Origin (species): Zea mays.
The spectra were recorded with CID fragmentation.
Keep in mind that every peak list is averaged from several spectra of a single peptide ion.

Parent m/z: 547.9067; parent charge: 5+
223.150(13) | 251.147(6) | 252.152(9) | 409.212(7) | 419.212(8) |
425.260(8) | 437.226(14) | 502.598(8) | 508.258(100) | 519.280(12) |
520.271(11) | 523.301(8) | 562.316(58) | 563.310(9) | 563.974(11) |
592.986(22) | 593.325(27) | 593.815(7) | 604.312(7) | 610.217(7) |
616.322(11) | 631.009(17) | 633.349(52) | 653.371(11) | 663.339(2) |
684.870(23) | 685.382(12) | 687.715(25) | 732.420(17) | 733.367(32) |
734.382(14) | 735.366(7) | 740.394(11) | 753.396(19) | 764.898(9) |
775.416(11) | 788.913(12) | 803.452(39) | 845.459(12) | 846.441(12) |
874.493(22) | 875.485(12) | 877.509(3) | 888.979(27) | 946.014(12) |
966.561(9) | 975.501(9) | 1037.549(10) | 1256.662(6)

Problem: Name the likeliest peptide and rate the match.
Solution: HLWAPAGLLSLAHLAFYAAVAHHLR - 99%

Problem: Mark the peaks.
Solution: 223.150 = a2, 251.147 = b2, 409.212 = int(SLAH), 419.212 = y11³⁺, 425.260 = y3, 437.226 = b3, 502.598 = y13³⁺, 508.258 = b4, 519.280 = y9²⁺, 562.316 = y4, 563.310 = y4 isotope, 563.974 = y15³⁺, 592.986 = y16³⁺, 593.325 = y16³⁺ isotope, 616.322 = y5-NH3, 633.349 = y5, 684.870 = y12²⁺, 685.382 = y12²⁺ isotope, 732.420 = y6, 733.367 = b7, 734.382 = b7 isotope, 753.396 = y13²⁺, 788.913 = y14²⁺, 803.452 = y7, 845.459 = y15²⁺, 846.441 = b8, 874.493 = y8, 875.485 = y8 isotope, 888.979 = y16²⁺, 1037.549 = y9

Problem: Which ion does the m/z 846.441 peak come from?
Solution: The annotation at m/z 846.441 is b8, which stands for the first 8 residues (HLWAPAGL), charge 1+.

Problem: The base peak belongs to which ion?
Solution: mz=508.258; ion=b4; description=the first 4 residues (HLWA), charge 1+

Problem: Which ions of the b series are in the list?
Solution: b2, b3, b4, b7 and b8.